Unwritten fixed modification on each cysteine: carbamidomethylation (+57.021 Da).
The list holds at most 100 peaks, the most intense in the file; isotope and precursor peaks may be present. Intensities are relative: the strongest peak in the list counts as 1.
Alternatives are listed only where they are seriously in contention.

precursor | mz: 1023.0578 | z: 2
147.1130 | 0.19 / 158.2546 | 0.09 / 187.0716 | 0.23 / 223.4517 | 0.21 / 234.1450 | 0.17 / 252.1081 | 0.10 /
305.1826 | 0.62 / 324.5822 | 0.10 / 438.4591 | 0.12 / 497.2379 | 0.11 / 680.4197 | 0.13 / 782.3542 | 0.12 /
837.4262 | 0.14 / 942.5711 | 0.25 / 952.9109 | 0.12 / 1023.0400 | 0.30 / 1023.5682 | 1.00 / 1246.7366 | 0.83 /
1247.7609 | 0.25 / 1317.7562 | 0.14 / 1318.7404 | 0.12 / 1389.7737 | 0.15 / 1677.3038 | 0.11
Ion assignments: y1+ +K = 147.11 | y2+ +S = 234.15 | y3+ +A = 305.18 | y11+ = 1246.74 | b2+ +GE = 187.07 | b8-NH3+ = 782.35
Candidates:
#1 GELNGWAAPKDIILYVASK	90%
Theoretical neutral mass: 2044.0993 Da; Matched intensity: 39%; Residues whose order the peaks leave open: G1-E2, L3-A8, P9-V16

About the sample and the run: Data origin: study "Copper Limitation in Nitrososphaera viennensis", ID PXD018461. Organism(s): Nitrososphaera viennensis EN76. Recorded for this sample: strain: EN76; material: cells; treatment: copper limitation (TETA chelator); time: 13 days; extract: TRIzol protein extract. Cleavage enzyme: trypsin. These spectra were measured on Q Exactive Plus. Peaks come from MaxQuant's processed lists, in which most multiply charged fragments are given as 1+.